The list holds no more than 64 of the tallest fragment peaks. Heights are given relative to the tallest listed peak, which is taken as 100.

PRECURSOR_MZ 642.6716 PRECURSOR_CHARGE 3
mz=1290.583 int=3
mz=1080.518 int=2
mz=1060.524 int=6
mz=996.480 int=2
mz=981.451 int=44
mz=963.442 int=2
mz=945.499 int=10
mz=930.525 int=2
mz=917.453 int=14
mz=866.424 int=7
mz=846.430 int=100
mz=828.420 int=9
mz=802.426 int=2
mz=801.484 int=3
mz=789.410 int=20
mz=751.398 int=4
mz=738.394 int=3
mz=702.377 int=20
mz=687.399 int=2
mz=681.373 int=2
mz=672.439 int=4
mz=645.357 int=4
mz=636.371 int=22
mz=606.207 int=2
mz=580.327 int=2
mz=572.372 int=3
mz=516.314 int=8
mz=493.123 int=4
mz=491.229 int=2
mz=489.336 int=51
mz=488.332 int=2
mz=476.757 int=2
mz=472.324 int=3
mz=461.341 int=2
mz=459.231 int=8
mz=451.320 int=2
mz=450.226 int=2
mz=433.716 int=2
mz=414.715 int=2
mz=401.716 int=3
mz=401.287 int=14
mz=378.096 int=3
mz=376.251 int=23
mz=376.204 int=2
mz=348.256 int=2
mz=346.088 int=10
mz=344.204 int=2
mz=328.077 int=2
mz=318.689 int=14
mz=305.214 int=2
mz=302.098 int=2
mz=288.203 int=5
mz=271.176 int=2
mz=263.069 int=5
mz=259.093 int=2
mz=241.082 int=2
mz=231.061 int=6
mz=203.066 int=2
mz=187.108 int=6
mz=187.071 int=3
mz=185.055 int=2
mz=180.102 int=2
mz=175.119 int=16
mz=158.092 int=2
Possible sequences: {"(tmtpro)-TSSTGEEEESLAILR": 0.90}
Modified residues: a TMTpro tag on the N-terminus
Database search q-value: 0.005
Organism: Mus musculus
Measured neutral mass: 1924.993 Da
Residues whose order the peaks leave open: T1-S3, S10-L11
Peak annotations:
* 175.12 = y1
* 288.20 = y2
* 401.29 = y3
* 472.32 = y4
* 672.44 = y6
* 801.48 = y7
* 930.53 = y8
* 580.33 = b3
* 681.37 = b4
* 738.39 = b5
* 996.48 = b7
* 158.09 = y1-NH3
* 271.18 = y2-NH3
* 305.21 = intact tag

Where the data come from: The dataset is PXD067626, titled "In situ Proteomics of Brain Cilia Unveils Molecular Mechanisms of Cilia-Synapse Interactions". Derived from Mus musculus. Experimental condition: extract: streptavidin-enriched biotinylated proteins; fraction: fraction 1. Protein cleavage by trypsin. The method of fragmentation was HCD.